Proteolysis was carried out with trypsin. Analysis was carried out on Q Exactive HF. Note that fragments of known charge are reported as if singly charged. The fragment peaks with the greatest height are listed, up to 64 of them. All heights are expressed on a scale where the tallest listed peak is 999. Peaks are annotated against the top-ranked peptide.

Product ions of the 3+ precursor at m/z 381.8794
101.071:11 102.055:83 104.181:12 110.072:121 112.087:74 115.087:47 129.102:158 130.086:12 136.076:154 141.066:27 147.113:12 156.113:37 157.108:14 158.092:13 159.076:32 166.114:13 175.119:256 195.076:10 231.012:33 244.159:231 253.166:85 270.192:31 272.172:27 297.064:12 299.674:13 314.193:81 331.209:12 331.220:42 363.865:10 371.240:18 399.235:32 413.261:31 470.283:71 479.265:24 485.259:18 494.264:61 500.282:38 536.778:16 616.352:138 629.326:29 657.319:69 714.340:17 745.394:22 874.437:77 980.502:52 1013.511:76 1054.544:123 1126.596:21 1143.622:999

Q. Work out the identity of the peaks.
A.
y1 +R 175.12
y2 +R 331.22
y2++ 166.11
y4++ +GV 244.16
y5 +E 616.35
y6 +E 745.39
y7 +E 874.44
b2 +IR 270.19
b3 +E 399.24
b5 +EE 657.32
b6 +G 714.34
b8++ +VR 485.26
y1-H2O 157.11
y1-NH3 158.09
y2-NH3 314.19
y3-NH3 413.26
y4-NH3 470.28
y5-H2O++ 299.67
y8-NH3 1013.51
b2-NH3 253.17
a3 371.24
a5 629.33
prec 1143.62
Imm-E 102.06
Imm-R-NH3 112.09

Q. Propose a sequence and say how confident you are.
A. IREEEGVRR (99%)

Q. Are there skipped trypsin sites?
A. It contains 2, located after R2 and R8.

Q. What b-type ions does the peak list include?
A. b2, b3, b5, b6 and b8.